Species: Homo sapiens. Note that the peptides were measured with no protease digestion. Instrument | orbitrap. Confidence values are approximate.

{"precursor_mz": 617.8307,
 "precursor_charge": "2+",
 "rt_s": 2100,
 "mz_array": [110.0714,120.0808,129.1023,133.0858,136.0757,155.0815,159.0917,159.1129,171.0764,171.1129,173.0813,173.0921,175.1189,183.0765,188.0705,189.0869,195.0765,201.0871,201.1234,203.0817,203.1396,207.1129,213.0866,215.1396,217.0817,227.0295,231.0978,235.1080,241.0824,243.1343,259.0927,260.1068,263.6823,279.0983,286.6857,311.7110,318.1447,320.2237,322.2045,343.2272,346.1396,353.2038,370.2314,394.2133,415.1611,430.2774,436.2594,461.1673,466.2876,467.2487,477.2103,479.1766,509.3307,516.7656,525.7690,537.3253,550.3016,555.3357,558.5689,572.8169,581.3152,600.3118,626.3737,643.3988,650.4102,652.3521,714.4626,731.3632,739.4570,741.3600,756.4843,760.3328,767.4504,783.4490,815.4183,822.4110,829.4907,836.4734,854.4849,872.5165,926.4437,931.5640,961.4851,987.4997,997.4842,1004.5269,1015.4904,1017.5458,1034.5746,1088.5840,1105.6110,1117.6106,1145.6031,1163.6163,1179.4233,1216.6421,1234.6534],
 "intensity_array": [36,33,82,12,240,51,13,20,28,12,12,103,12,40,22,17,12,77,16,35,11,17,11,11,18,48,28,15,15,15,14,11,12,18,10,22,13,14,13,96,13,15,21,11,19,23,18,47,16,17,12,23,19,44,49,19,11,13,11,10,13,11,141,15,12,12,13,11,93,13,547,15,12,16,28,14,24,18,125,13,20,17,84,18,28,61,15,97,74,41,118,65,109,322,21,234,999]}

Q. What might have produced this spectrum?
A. EAYDLGRRAIA
Est. probability: 0.99

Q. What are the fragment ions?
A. 136.08 [Imm-Y], 171.11 [int(LG)], 173.09 [a2], 183.08 [b2-18], 201.09 [b2], 203.14 [y2], 207.11 [int(AY-28)], 235.11 [int(AY)], 279.10 [int(YD)], 322.20 [y6^2+], 346.14 [b3-18], 370.23 [y7-17^2+], 430.28 [y4], 436.26 [y8^2+], 461.17 [b4-18], 479.18 [b4], 516.77 [b9^2+], 626.37 [y6-17], 643.40 [y6], 739.46 [y7-17], 756.48 [y7], 854.48 [y8-17], 961.49 [b8], 1015.49 [b9-17], 1017.55 [y9-17], 1034.57 [y9], 1088.58 [y10-17], 1105.61 [y10], 1117.61 [a10], 1145.60 [b10], 1234.65 [precursor]

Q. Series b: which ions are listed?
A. b2, b4, b8, b9 and b10.

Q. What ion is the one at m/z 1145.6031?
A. The peak at m/z 1145.6031 belongs to b10, i.e. the first 10 residues (EAYDLGRRAI), charge 1+.

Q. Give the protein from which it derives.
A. Proteasome subunit beta type-8 (PSMB8, P28062), residues 223 to 233.